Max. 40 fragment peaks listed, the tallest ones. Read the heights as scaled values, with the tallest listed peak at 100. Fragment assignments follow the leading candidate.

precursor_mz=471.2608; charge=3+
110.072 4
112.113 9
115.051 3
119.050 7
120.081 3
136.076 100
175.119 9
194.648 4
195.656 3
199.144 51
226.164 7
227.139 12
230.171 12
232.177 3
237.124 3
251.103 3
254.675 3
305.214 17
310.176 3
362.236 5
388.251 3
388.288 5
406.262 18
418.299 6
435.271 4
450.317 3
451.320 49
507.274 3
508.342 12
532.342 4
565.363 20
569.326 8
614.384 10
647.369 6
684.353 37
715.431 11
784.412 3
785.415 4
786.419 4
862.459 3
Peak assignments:
- 115.05: int. GG
- 136.08: imm Y
- 226.16: y1²⁺
- 254.68: y2²⁺
- 305.21: intact tag
- 406.26: b1
- 451.32: y1
- 508.34: y2
- 565.36: y3
- 569.33: b2
- 684.35: b3
Sequence: (+304.21)-TYDYGGK(+304.21) (0.99)
PTMs: a TMTpro tag on the N-terminus and a TMTpro tag on K7
Formula: C52[13C]14H100N10[15N]4O19
Theoretical neutral mass: 1410.7640 Da
Precursor mass error: -2.4 ppm
Precursor neutral mass: 1410.761 Da
Order taken from the database: none

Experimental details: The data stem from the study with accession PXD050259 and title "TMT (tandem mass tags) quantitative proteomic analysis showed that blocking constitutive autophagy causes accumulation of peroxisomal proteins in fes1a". Material from Arabidopsis thaliana was analysed. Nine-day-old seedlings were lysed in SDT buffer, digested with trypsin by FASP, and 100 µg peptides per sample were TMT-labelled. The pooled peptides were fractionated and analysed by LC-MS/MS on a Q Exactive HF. Sample conditions: material: seedlings; medium: MS solid medium. Proteins were cut into peptides with trypsin. Instrument: Q Exactive HF; fragmentation: HCD.